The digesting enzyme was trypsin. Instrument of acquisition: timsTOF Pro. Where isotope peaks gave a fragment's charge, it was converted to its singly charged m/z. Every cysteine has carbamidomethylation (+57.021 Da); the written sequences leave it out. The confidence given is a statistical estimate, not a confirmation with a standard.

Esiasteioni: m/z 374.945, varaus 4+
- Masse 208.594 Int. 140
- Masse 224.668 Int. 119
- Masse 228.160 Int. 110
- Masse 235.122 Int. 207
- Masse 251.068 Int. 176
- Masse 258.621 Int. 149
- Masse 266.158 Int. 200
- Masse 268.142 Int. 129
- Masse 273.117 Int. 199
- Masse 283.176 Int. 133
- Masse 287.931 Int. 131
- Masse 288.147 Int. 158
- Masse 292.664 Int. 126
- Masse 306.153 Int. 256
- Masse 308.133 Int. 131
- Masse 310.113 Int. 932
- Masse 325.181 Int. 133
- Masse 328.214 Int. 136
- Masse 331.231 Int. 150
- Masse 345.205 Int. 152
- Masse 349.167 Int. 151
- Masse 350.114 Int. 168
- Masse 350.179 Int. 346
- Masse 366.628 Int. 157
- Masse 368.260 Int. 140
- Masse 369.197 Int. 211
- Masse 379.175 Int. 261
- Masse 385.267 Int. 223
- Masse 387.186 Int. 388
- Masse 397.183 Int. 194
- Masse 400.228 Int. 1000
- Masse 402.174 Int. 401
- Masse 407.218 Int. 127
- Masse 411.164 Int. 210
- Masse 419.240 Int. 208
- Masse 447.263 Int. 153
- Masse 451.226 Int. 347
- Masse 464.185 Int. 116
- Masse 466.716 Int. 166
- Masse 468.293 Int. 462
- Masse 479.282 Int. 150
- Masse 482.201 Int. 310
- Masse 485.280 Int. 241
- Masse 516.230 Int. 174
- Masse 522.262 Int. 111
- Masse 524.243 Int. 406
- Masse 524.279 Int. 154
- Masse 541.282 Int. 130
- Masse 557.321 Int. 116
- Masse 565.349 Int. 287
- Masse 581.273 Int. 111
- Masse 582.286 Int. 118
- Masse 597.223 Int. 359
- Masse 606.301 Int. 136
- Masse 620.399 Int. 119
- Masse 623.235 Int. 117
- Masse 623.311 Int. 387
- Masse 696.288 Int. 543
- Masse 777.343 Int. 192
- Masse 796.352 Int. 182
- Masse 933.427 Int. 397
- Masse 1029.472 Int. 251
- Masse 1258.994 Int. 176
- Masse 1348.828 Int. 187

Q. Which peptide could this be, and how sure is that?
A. HVVDATHGDPHALK (prob. 0.99)

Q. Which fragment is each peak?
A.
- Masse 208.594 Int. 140 ?
- Masse 224.668 Int. 119 ?
- Masse 228.160 Int. 110 ?
- Masse 235.122 Int. 207 ?
- Masse 251.068 Int. 176 ?
- Masse 258.621 Int. 149 ?
- Masse 266.158 Int. 200 ?
- Masse 268.142 Int. 129 ?
- Masse 273.117 Int. 199 ?
- Masse 283.176 Int. 133 y5(2+)
- Masse 287.931 Int. 131 ?
- Masse 288.147 Int. 158 ?
- Masse 292.664 Int. 126 ?
- Masse 306.153 Int. 256 ?
- Masse 308.133 Int. 131 ?
- Masse 310.113 Int. 932 ?
- Masse 325.181 Int. 133 ?
- Masse 328.214 Int. 136 ?
- Masse 331.231 Int. 150 y3
- Masse 345.205 Int. 152 ?
- Masse 349.167 Int. 151 ?
- Masse 350.114 Int. 168 ?
- Masse 350.179 Int. 346 ?
- Masse 366.628 Int. 157 ?
- Masse 368.260 Int. 140 ?
- Masse 369.197 Int. 211 y7(2+)
- Masse 379.175 Int. 261 ?
- Masse 385.267 Int. 223 ?
- Masse 387.186 Int. 388 ?
- Masse 397.183 Int. 194 ?
- Masse 400.228 Int. 1000 ?
- Masse 402.174 Int. 401 ?
- Masse 407.218 Int. 127 ?
- Masse 411.164 Int. 210 ?
- Masse 419.240 Int. 208 ?
- Masse 447.263 Int. 153 ?
- Masse 451.226 Int. 347 b4
- Masse 464.185 Int. 116 ?
- Masse 466.716 Int. 166 b9(2+)
- Masse 468.293 Int. 462 y4
- Masse 479.282 Int. 150 ?
- Masse 482.201 Int. 310 ?
- Masse 485.280 Int. 241 ?
- Masse 516.230 Int. 174 ?
- Masse 522.262 Int. 111 b5
- Masse 524.243 Int. 406 ?
- Masse 524.279 Int. 154 ?
- Masse 541.282 Int. 130 ?
- Masse 557.321 Int. 116 ?
- Masse 565.349 Int. 287 y5
- Masse 581.273 Int. 111 ?
- Masse 582.286 Int. 118 ?
- Masse 597.223 Int. 359 ?
- Masse 606.301 Int. 136 ?
- Masse 620.399 Int. 119 ?
- Masse 623.235 Int. 117 ?
- Masse 623.311 Int. 387 b6
- Masse 696.288 Int. 543 ?
- Masse 777.343 Int. 192 ?
- Masse 796.352 Int. 182 ?
- Masse 933.427 Int. 397 ?
- Masse 1029.472 Int. 251 b10
- Masse 1258.994 Int. 176 ?
- Masse 1348.828 Int. 187 ?

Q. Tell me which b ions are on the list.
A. b4, b5, b6, b9 and b10.

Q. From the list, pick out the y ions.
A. y3, y4, y5 and y7.

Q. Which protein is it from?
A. Glutamyl endopeptidase (sspA, P0C1U8, Staphylococcus aureus), residues 119 to 132.

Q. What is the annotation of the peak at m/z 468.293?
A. m/z 468.293 is due to y4, that is, the last 4 residues (HALK), charge 1+.